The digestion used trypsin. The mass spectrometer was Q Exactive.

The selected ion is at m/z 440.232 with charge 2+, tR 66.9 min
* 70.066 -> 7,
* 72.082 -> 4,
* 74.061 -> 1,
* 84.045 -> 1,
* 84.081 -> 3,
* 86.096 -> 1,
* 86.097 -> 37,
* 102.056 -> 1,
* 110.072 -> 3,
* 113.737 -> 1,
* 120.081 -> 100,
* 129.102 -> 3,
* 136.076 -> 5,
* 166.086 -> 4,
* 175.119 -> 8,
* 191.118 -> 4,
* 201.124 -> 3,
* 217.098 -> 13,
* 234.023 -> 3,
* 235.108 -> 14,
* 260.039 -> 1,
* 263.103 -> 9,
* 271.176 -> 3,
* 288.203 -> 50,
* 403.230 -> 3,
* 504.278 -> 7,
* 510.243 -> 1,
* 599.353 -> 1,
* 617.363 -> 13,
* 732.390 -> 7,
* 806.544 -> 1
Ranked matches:
1) FDLTDIR (secure, 99%)
Elemental formula: C39H62N10O13
Explained intensity: 70%
Residues the ladder does not order: none
Assignments:
| m/z | ion |
|---|---|
| 74.061 | imm T |
| 86.096 | imm L/I |
| 120.081 | imm F |
| 175.119 | y1+ |
| 235.108 | a2+ |
| 263.103 | b2+ |
| 271.176 | y2-NH3+ |
| 288.203 | y2+ |
| 403.230 | y3+ |
| 504.278 | y4+ |
| 599.353 | y5-H2O+ |
| 617.363 | y5+ |
| 732.390 | y6+ |